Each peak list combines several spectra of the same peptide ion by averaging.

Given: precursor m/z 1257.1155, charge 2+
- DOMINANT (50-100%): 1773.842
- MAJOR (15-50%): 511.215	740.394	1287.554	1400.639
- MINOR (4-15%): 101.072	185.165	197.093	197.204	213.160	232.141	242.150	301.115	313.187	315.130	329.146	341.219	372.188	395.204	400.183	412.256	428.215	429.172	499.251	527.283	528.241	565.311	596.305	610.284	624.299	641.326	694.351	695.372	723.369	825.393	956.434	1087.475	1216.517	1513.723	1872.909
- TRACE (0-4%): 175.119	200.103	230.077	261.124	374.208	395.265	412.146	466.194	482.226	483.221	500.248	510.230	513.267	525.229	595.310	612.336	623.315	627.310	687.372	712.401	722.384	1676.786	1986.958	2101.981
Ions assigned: 1773.842 [y15] | 740.394 [b7] | 1400.639 [y12] | 1287.554 [y11] | 641.326 [b6] | 565.311 [y5] | 341.219 [b3] | 624.299 [b6-NH3] | 400.183 [int. ADNV] | 723.369 [b7-NH3] | 1087.475 [y9] | 101.072 [imm. Q] | 1216.517 [y10] | 213.160 [b2] | 428.215 [int. LQAD] | 315.130 [int. QAD] | 395.204 [y3] | 956.434 [y8] | 825.393 [y7] | 1513.723 [y13] | 185.165 [a2] | 242.150 [int. LQ] | 232.141 [y2] | 313.187 [int. LQA] | 527.283 [b5] | 429.172 [int. QADN] | 301.115 [int. ADN] | 694.351 [y6] | 329.146 [int. DNV] | 412.256 [b4] | 1872.909 [y16] | 200.103 [int. QA] | 261.124 [int. PY] | 374.208 [int. PYI] | 1676.786 [y14] | 722.384 [b7-H2O] | 1986.958 [y17] | 712.401 [a7] | 175.119 [y1] | 230.077 [int. DN] | 2101.981 [y18] | 623.315 [b6-H2O] | 687.372 [int. PYILAE]
Best match: VLQADNVPYILAEMMMEGLYGR 0.99
PTMs: none
Molecular formula: C111H177N27O33S3
Monoisotopic mass: 2512.2164 Da
Matched intensity: 80%
Bonds covered: 19 of 21
Organism: Escherichia coli

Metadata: The specimen is from Escherichia coli. Fragmentation used: HCD.